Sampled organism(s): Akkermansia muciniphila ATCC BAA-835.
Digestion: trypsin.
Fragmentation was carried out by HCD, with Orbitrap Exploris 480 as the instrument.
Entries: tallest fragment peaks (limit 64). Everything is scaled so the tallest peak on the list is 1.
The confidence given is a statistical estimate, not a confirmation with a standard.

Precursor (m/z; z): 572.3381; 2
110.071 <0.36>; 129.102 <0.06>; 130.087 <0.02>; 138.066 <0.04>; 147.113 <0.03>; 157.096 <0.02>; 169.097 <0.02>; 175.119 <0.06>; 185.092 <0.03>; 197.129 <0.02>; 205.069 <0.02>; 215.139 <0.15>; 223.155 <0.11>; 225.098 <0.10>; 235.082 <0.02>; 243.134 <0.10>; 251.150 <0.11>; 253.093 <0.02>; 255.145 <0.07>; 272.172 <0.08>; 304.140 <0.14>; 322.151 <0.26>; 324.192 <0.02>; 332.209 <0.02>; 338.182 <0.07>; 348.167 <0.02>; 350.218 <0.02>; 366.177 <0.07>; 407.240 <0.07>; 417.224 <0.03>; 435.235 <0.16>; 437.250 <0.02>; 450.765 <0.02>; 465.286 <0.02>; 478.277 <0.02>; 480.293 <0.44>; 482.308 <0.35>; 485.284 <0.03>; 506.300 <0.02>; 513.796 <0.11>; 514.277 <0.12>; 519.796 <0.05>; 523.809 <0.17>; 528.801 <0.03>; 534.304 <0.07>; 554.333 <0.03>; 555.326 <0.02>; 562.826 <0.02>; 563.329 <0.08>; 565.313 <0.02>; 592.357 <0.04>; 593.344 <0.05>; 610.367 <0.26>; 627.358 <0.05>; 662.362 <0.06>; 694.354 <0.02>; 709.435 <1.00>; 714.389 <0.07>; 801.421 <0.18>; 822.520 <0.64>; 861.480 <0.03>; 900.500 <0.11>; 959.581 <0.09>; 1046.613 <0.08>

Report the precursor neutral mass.
The m/z less the proton mass (1.00728), all multiplied by 2, is 1142.662 Da.

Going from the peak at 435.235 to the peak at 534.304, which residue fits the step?
Observed difference: 99.069. Matching residue: valine (V). Residue mass: 99.068.

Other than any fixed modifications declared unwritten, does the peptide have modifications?
No modifications to list.

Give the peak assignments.
  709.435 y6
  822.520 y7
  480.293 y8(2+)
  110.071 H immonium
  482.308 y4
  322.151 b3
  610.367 y5
  523.809 y9(2+)
  435.235 b4
  304.140 b3-H2O
  251.150 int(HI)
  223.155 int(HI-CO)
  225.098 int(SH)
  959.581 y8
  1046.613 y9
  272.172 y2
  563.329 precursor-H2O(2+)
  534.304 b5
  255.145 y2-NH3
  407.240 a4
  338.182 int(SHI)
  662.362 b6
  175.119 y1
  593.344 y5-NH3
  485.284 b9(2+)
  185.092 b2
  417.224 b4-H2O
  157.096 a2
  350.218 int(HIV)
  465.286 y4-NH3
  478.277 int(HIVQ)
  437.250 int(SHIV)

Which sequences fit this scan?
1. PSHIVQPLPR (0.99)